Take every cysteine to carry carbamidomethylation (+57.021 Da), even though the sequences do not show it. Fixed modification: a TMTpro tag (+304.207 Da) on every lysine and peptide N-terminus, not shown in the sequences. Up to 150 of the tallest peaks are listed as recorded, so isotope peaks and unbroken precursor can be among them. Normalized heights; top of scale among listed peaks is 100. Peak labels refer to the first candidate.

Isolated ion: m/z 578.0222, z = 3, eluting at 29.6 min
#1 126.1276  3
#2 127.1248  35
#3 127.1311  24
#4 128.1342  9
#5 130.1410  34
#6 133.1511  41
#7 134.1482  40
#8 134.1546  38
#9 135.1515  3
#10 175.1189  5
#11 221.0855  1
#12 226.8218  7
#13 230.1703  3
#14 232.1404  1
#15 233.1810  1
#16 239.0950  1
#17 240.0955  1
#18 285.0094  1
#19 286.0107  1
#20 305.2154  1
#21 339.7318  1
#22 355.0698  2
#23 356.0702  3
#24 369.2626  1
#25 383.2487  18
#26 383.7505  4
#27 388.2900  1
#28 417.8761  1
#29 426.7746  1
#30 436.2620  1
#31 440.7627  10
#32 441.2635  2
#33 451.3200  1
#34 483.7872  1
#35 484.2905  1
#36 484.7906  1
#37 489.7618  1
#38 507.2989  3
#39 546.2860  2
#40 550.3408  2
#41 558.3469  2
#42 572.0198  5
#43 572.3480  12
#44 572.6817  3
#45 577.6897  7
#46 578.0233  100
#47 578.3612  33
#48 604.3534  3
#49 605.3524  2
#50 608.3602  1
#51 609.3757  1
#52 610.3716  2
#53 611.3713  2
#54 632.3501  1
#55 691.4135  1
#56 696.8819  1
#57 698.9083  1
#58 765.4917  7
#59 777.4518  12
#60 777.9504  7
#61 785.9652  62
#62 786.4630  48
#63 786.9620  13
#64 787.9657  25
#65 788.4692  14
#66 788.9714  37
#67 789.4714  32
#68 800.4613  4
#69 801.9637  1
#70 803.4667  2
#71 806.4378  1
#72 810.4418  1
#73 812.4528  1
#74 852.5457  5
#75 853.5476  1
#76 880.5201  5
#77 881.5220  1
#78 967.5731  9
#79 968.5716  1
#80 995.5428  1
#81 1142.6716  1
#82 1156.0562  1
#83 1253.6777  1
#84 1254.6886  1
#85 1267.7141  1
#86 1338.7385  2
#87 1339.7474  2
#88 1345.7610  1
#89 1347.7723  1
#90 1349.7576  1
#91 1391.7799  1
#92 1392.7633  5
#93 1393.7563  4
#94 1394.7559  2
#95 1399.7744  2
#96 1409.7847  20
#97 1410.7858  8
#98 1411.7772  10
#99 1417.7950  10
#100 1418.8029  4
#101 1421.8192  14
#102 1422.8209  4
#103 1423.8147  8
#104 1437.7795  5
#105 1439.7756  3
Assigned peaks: 578.0233 precursor+++; 133.1511 reporter; 134.1482 reporter; 134.1546 reporter; 127.1248 reporter; 130.1410 reporter; 578.3612 precursor+++ M+1; 127.1311 reporter; 383.2487 y4++; 572.3480 precursor-NH3+++; 440.7627 y5++; 128.1342 reporter; 967.5731 b3; 765.4917 y4; 572.0198 precursor-H2O+++; 852.5457 b2; 880.5201 y5; 175.1189 y1; 383.7505 y4++ M+1; 135.1515 reporter; 572.6817 precursor-NH3+++ M+1; 126.1276 reporter; 441.2635 y5++ M+1; 995.5428 y6; 305.2154 whole tag; 968.5716 b3 M+1; 853.5476 b2 M+1; 881.5220 y5 M+1; 426.7746 b2++; 484.2905 b3++; 369.2626 b1++; 339.7318 y3++; 484.7906 b3++ M+1; 489.7618 y6-NH3++
Top hit: KDDSAKR
Confidence: good
PTMs: only the fixed ones
Chemical formula: C56[13C]21H133N15[15N]6O22
Calculated monoisotopic mass: 1731.0461 Da
Error: -0.7 ppm
Share of listed intensity explained: 52%
Backbone bonds with an ion: 5 of 6
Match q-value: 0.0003
Measured neutral mass: 1731.045 Da
Stretches of unproven order: A5-K6

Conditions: Enzyme: trypsin. Instrument of acquisition: Orbitrap Fusion Lumos.